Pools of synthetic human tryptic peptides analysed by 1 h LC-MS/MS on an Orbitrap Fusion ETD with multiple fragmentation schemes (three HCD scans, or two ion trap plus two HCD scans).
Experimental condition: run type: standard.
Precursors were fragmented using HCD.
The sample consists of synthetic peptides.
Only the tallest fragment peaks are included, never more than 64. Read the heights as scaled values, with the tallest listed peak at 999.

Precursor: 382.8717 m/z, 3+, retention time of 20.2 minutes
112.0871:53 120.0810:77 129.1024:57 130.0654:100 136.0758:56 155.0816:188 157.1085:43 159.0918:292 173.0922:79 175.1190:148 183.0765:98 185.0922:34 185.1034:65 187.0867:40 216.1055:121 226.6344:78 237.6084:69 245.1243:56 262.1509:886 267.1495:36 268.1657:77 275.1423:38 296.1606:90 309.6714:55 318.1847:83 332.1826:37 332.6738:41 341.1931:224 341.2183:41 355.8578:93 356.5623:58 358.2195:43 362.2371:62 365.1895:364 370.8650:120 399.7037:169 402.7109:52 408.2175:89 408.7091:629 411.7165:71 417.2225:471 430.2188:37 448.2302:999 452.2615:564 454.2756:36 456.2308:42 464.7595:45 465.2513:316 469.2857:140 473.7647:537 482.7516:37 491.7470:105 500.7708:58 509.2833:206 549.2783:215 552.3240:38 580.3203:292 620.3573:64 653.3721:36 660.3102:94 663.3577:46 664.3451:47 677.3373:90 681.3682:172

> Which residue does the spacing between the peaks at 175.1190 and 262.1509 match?
A difference of 87.0319 is observed; it matches serine (S), residue mass 87.0320.

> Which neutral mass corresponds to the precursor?
M = (m/z − 1.00728) × 3 = 1145.593 Da.

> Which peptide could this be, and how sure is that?
EALRQTWSR
Posterior probability: 0.99
Other contenders: none in contention

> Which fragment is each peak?
448.2302: y3, 262.1509: y2, 408.7091: y6-NH3++, 452.2615: b4-H2O, 473.7647: y7++, 417.2225: y6++, 465.2513: y7-NH3++, 580.3203: b5-H2O, 159.0918: W immonium, 549.2783: y4, 509.2833: y8++, 681.3682: b6-H2O, 175.1190: y1, 469.2857: internal ALRQ, 216.1055: y3-NH3++, 183.0765: b2-H2O, 660.3102: y5-NH3, 296.1606: b3-H2O, 677.3373: y5, 408.2175: y6-H2O++, 173.0922: a2, 226.6344: b4-H2O++, 500.7708: y8-NH3++, 245.1243: y2-NH3, 112.0871: R-NH3 immonium, 464.7595: y7-H2O++, 157.1085: y1-H2O, 275.1423: y4++, 430.2188: y3-H2O

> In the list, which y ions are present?
y1, y2, y3, y4, y5, y6, y7 and y8.

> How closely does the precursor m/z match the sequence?
Using the theoretical m/z of 382.8720, one obtains an error of -0.8 ppm.